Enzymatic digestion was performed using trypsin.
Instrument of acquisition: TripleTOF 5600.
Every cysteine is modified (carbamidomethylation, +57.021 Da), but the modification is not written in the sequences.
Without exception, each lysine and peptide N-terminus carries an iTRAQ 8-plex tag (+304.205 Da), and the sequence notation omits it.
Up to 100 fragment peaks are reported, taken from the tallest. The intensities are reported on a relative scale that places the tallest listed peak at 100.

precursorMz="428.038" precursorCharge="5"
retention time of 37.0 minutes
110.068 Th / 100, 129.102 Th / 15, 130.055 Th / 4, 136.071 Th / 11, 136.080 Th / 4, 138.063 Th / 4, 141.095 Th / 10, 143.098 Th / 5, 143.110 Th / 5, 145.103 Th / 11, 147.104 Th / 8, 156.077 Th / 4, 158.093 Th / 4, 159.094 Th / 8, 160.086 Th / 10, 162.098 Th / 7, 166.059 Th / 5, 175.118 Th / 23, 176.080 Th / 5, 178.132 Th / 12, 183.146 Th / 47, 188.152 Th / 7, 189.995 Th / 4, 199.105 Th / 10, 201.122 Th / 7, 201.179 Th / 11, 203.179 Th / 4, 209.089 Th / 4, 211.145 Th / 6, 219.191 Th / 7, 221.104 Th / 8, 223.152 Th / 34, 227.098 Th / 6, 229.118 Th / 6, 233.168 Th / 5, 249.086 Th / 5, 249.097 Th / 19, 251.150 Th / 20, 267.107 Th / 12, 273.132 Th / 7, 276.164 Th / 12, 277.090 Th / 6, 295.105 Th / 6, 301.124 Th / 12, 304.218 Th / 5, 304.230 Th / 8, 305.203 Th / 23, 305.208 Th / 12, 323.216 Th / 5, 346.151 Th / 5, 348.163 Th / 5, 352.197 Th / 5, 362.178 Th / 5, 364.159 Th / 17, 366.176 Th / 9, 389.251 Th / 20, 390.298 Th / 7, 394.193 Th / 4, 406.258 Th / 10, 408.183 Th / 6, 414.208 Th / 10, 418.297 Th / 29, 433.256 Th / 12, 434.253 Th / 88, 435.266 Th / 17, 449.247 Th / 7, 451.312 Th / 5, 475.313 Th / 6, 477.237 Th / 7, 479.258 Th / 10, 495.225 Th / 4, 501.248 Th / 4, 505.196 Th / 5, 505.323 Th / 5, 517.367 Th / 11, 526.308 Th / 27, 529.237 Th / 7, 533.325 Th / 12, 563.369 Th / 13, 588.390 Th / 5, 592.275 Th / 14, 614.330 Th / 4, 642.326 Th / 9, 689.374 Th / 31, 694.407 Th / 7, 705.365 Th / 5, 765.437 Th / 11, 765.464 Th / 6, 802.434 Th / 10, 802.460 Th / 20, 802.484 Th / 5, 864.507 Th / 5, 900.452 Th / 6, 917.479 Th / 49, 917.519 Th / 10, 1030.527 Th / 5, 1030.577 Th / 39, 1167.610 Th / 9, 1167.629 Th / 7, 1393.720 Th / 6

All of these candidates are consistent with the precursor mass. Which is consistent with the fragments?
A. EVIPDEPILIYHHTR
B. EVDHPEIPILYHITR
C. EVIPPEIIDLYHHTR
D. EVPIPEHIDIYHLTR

Option D.

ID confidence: confident
Matched peaks:
- 158.093: y1-NH3
- 175.118: y1
- 276.164: y2
- 352.197: internal HLT
- 366.176: internal HID
- 389.251: y3
- 406.258: a1
- 434.253: b1
- 479.258: internal HIDI
- 505.323: a2
- 526.308: y4
- 533.325: b2
- 592.275: internal PEHID
- 689.374: y5
- 802.434: y13²⁺
- 802.460: y6
- 900.452: y7-NH3
- 917.479: y7
- 1030.577: y8
- 1167.629: y9
- 1393.720: y11